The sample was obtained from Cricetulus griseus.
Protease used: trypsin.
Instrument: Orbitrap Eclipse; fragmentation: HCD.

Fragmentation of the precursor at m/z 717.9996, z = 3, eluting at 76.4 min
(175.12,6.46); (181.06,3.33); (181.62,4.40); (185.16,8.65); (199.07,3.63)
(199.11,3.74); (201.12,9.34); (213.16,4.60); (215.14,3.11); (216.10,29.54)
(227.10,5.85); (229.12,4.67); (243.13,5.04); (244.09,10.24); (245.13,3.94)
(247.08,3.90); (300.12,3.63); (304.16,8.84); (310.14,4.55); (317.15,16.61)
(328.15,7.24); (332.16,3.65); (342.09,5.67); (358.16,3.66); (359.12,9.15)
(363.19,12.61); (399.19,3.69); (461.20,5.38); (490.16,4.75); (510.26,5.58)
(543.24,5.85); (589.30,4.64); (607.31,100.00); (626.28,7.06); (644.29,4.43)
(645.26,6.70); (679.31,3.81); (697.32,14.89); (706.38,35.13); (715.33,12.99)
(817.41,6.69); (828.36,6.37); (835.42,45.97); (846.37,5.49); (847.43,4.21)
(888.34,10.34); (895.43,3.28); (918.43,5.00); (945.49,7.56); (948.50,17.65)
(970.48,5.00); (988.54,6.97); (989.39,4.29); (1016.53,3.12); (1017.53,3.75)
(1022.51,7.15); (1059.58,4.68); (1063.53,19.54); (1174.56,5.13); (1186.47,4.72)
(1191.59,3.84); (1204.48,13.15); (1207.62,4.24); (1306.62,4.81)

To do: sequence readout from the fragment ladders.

The precursor ion at m/z 717.9996 carries charge 3+, so its neutral mass is 2150.977 Da.

y ions: C-terminus first, starting mass water plus a proton (19.018):
y? 363.19: +344.17 = an open gap
y? 510.26: +147.07 = F
y? 607.31: +97.05 = P
y? 706.38: +99.07 = V
y? 835.42: +129.04 = E
y? 948.50: +113.08 = L/I
y? 1063.53: +115.03 = D
y? 1191.59: +128.06 = Q
y? 1306.62: +115.03 = D
Difference between MH+ and the last y ion: 845.36 = an open gap

The b series goes from the N-terminus, and its starting value is a proton (1.007):
b2 216.10: +215.09 = a gap consistent with N + T, or Q + S
b3 317.15: +101.05 = T
b5 543.24: +226.09 = a gap consistent with E + P
b6 644.29: +101.05 = T
b7 715.33: +71.04 = A
b8 846.37: +131.04 = M
b? 1204.48: +358.11 = an open gap

What the steps support is (215.09 Da)T(226.09 Da)TAMDQDLEVPF(344.17 Da); they leave the rest open. Mass does not tell L from I, so L stands for either.

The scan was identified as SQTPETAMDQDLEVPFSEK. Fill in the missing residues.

- SQ: calculated 215.091, observed 215.09
- PE: calculated 226.095, observed 226.09
- SEK: calculated 344.170, observed 344.17
The whole peptide comes to 2150.968 Da, against 2150.977 measured.

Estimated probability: 99%
Ions assigned:
  199.07 b2-NH3
  199.11 int. TP
  201.12 int. DL-CO
  215.14 int. LE-CO
  216.10 b2
  227.10 int. PE
  229.12 int. DL
  243.13 int. LE
  244.09 int. DQ
  245.13 int. PF
  247.08 int. MD
  300.12 b3-NH3
  304.16 y5++
  310.14 int. TPE-H2O
  317.15 b3
  328.15 int. TPE
  332.16 int. PFS
  358.16 int. DLE
  359.12 int. DQD
  363.19 y3
  399.19 int. PETA
  461.20 int. PFSE
  490.16 int. MDQD
  510.26 y4
  543.24 b5
  589.30 y5-H2O
  607.31 y5
  626.28 b6-H2O
  644.29 b6
  645.26 int. PETAMD
  697.32 b7-H2O
  706.38 y6
  715.33 b7
  817.41 y7-H2O
  828.36 b8-H2O
  835.42 y7
  846.37 b8
  918.43 y16++
  948.50 y8
  1063.53 y9
  1174.56 y10-NH3
  1186.47 b11-H2O
  1191.59 y10
  1204.48 b11
  1306.62 y11